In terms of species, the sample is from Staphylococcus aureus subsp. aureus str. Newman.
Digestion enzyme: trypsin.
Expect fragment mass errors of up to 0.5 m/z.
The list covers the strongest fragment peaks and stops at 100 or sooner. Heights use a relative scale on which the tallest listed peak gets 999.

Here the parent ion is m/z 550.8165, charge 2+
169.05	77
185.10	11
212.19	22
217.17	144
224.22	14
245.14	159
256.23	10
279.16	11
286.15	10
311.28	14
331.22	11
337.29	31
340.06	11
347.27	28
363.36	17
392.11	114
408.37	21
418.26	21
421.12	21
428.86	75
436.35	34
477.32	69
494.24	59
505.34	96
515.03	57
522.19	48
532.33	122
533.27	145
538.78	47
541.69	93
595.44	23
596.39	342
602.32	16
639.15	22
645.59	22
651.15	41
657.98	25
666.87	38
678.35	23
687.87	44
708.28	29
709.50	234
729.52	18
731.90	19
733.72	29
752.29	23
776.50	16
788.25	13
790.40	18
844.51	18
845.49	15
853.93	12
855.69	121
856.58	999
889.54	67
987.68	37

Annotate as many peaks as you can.
212.19 y2 | 311.28 y3 | 596.39 y6 | 709.50 y7 | 856.58 y8 | 428.86 y8++ | 987.68 y9 | 494.24 y9++ | 245.14 b2 | 392.11 b3 | 505.34 b4 | 889.54 b8 | 217.17 a2 | 477.32 a4 | 541.69 p-H2O++

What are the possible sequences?
IMFIGDIVGK[+8.0142] 0.99

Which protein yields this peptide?
Uncharacterized protein (NWMN_1197, A0A0H3K7U2), residues 3 to 12.

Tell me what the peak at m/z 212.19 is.
The m/z 212.19 peak is y2, meaning the last 2 residues (GK), charge 1+.

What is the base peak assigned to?
That's y8 at m/z 856.58, in other words the last 8 residues (FIGDIVGK), charge 1+.